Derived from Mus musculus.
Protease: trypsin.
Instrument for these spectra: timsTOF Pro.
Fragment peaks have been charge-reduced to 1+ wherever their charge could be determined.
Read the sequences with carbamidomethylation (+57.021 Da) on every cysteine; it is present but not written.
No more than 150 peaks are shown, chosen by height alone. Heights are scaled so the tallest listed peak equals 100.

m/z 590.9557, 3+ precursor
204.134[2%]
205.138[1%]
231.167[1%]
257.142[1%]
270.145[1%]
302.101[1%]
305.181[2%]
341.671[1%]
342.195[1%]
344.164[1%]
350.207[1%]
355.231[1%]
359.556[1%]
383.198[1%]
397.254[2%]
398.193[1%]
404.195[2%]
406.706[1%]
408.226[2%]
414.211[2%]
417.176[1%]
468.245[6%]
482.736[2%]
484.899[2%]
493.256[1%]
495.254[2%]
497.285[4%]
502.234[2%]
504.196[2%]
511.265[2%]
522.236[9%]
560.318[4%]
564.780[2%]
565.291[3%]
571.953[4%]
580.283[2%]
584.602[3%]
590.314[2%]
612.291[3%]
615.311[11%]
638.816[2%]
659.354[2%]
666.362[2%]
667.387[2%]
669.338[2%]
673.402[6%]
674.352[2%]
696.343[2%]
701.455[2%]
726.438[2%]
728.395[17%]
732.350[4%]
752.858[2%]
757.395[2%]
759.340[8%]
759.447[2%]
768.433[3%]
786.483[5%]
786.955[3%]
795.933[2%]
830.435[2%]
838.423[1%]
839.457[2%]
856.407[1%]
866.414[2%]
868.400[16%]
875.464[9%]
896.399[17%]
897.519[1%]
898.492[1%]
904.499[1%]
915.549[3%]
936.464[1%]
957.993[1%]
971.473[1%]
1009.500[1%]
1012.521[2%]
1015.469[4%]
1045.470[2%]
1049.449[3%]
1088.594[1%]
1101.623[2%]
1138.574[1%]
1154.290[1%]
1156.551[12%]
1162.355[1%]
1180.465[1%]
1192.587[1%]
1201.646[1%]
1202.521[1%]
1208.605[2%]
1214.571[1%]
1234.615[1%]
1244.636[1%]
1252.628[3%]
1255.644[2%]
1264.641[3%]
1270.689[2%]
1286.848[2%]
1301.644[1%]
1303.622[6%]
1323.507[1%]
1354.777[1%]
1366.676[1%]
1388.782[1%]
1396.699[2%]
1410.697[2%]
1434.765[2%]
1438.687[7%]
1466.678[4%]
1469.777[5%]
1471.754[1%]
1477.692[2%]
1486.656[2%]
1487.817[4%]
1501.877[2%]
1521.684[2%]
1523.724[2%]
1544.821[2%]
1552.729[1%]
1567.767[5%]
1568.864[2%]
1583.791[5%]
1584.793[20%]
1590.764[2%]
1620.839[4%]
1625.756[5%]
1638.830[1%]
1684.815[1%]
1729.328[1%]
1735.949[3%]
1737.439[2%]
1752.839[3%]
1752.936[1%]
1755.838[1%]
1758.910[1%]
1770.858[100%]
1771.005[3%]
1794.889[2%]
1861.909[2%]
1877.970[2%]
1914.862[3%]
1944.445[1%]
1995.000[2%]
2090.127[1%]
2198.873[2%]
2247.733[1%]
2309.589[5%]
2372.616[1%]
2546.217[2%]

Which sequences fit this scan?
#1 GEDGRPFHFLFYTGK, very strong

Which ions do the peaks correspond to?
[(204.134, "y2"), (302.101, "b3"), (305.181, "y3"), (408.226, "internal FLF"), (468.245, "y4"), (522.236, "b9++"), (571.953, "y14+++"), (615.311, "y5"), (728.395, "y6"), (759.340, "b7"), (868.400, "a8"), (875.464, "y7"), (896.399, "b8"), (1012.521, "y8"), (1156.551, "b10"), (1303.622, "b11"), (1438.687, "a12"), (1466.678, "b12"), (1469.777, "y12"), (1567.767, "y13-NH3"), (1584.793, "y13"), (1770.858, "parent")]